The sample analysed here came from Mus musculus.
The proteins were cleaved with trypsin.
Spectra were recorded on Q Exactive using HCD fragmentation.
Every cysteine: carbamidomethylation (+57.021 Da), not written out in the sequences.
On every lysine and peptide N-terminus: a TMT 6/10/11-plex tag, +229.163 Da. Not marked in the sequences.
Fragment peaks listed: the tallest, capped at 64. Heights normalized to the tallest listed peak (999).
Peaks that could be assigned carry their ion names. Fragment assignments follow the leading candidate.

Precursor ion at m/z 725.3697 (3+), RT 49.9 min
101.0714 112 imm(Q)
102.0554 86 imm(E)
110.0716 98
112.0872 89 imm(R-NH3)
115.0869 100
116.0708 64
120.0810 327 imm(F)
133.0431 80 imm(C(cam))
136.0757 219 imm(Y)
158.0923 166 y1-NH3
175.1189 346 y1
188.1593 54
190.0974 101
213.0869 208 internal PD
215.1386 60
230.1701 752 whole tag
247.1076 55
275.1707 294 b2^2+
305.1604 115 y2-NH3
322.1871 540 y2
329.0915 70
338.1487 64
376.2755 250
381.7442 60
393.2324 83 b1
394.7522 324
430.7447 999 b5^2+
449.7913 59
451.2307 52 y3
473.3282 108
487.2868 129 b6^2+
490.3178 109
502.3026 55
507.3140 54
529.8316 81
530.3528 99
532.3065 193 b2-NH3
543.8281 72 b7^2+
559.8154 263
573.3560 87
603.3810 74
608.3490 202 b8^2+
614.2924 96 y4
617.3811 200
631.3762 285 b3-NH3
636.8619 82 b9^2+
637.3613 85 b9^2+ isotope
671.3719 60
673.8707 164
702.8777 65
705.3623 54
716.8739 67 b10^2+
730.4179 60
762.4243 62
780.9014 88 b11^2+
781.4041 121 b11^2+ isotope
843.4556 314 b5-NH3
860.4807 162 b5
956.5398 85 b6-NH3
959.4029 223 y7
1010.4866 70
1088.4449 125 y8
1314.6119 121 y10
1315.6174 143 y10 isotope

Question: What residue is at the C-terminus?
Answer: Arginine, written R.

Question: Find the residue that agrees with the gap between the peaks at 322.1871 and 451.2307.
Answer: That is a gap of 129.0436, so it matches glutamate (E) (residue mass 129.0426).

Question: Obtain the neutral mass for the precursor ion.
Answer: 2173.087 Da; that is (m/z − 1.00728) times 3.

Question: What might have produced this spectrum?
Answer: YRVPDLLEGCQYEFR 0.99

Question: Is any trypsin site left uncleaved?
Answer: Missed cleavage count: 1; located after R2.